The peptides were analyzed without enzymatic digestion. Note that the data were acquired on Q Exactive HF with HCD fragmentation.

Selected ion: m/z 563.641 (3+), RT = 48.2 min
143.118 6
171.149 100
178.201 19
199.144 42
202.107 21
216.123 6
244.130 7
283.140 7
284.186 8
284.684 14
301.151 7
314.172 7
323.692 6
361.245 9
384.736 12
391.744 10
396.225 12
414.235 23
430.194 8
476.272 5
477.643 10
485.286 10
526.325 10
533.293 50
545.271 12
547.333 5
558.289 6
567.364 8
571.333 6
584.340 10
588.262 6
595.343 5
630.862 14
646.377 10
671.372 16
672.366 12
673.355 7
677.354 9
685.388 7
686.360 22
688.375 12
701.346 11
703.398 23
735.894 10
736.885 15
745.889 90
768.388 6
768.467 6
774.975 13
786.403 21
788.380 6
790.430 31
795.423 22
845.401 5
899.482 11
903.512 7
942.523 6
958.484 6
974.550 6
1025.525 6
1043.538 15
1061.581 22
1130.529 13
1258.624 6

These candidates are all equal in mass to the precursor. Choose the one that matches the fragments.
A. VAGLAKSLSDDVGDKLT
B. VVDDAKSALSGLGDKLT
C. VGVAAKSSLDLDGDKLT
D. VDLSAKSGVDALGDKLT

Select B (VVDDAKSALSGLGDKLT).

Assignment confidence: firm, 99%
Matched peaks:
361.245,y3
476.272,y4
533.293,y5
646.377,y6
323.692,y6++
703.398,y7
790.430,y8
903.512,y9
974.550,y10
1061.581,y11
595.343,y12++
630.862,y13++
688.375,y14++
745.889,y15++
795.423,y16++
199.144,b2
314.172,b3
786.403,b8
899.482,b9
1043.538,b11
685.388,y7-H2O
736.885,y15-H2O++
768.388,b8-H2O
1025.525,b11-H2O
171.149,a2
244.130,int DK
301.151,int GDK
414.235,int LGDK
430.194,int DDAK